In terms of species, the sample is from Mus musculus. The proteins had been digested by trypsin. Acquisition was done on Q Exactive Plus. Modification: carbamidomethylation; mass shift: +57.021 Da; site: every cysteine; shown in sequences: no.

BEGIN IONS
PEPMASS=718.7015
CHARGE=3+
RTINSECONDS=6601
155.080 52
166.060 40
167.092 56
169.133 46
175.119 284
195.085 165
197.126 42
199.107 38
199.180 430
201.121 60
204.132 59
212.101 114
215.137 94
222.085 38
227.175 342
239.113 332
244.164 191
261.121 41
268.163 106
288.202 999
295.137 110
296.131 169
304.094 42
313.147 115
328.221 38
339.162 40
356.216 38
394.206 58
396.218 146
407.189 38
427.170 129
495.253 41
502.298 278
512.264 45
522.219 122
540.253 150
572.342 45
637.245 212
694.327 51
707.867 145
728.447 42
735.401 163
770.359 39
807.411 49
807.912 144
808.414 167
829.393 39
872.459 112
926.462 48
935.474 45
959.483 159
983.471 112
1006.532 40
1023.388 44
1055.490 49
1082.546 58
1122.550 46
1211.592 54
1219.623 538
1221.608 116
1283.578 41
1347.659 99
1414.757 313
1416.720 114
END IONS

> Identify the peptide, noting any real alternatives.
  THGMLPGLQPYSHYALNVR	firm, 99%

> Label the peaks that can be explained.
175.12,y1
572.34,y5
735.40,y6
872.46,y7
959.48,y8
1122.55,y9
1219.62,y10
1347.66,y11
807.91,y14^2+
239.11,b2
296.13,b3
427.17,b4
540.25,b5
694.33,b7
807.41,b8
935.47,b9
268.16,int LPG
396.22,int PGLQ
808.41,y14^2+ isotope

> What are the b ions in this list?
b2, b3, b4, b5, b7, b8 and b9.

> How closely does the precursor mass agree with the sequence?
We calculate m/z 718.7020, so the error is -0.6 ppm.

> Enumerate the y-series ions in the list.
y1, y5, y6, y7, y8, y9, y10, y11 and y14.